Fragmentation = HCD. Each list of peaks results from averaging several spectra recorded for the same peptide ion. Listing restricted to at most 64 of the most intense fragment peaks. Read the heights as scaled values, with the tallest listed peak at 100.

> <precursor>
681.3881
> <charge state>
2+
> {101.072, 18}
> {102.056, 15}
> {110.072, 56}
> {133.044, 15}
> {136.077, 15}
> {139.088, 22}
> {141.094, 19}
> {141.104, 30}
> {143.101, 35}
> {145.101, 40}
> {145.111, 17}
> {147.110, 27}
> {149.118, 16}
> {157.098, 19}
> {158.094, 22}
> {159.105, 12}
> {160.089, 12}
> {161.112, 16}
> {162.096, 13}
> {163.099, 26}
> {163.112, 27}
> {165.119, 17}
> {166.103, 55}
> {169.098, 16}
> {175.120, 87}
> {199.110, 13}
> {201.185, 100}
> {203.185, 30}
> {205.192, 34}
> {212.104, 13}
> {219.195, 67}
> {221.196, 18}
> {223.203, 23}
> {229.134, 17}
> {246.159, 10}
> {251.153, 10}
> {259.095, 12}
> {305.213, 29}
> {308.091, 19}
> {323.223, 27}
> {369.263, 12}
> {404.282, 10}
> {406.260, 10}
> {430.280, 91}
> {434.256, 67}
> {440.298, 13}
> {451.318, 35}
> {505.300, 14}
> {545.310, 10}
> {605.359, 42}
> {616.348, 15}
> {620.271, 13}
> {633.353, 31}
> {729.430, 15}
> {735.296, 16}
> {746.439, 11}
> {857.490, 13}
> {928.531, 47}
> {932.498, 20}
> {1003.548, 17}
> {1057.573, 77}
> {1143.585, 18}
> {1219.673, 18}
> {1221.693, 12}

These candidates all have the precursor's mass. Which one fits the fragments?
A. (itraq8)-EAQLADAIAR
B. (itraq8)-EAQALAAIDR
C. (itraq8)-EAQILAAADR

(itraq8)-EAQLADAIAR, choice A.

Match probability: 0.99
Labelled peaks: 175.120 [y1] | 246.159 [y2] | 430.280 [y4] | 545.310 [y5] | 616.348 [y6] | 729.430 [y7] | 857.490 [y8] | 928.531 [y9] | 434.256 [b1] | 505.300 [b2] | 633.353 [b3] | 746.439 [b4] | 932.498 [b6] | 1003.548 [b7] | 158.094 [y1-NH3] | 229.134 [y2-NH3] | 406.260 [a1] | 605.359 [a3] | 101.072 [Q immonium] | 102.056 [E immonium] | 305.213 [whole tag]